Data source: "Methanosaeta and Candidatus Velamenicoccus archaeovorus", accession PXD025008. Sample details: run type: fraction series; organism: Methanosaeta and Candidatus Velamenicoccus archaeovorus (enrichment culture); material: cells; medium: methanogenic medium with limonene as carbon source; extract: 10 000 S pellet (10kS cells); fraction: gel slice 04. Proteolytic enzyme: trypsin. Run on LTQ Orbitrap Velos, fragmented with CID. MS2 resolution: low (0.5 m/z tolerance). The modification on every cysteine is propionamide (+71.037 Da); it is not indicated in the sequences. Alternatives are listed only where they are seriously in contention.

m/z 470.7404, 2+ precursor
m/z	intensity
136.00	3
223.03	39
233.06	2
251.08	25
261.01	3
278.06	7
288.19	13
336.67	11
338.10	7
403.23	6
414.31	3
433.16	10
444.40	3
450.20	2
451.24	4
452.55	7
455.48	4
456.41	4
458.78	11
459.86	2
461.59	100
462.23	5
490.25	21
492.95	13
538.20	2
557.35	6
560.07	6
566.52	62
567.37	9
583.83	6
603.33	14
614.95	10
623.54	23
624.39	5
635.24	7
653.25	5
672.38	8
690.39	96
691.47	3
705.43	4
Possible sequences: {"SYSLSDIR": "secure, 99%"}
PTMs: none
Precursor error: +0.1 ppm
Backbone bonds with an ion: 5 of 7
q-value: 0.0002
Measured neutral mass: 939.466 Da
Residues whose order the peaks leave open: S1-Y2, I7-R8
Fragment assignments: y2 (288.19); y3 (403.23); y4 (490.25); y5 (603.33); y6 (690.39); b2 (251.08); b3 (338.10); b4 (451.24); b5 (538.20); b6 (653.25); y6-H2O (672.38); y6-H2O^2 (336.67); b2-H2O (233.06); b4-H2O (433.16); b6-H2O (635.24); a2 (223.03); prec-H2O^2 (461.59); imm. Y (136.00); y6 isotope (691.47)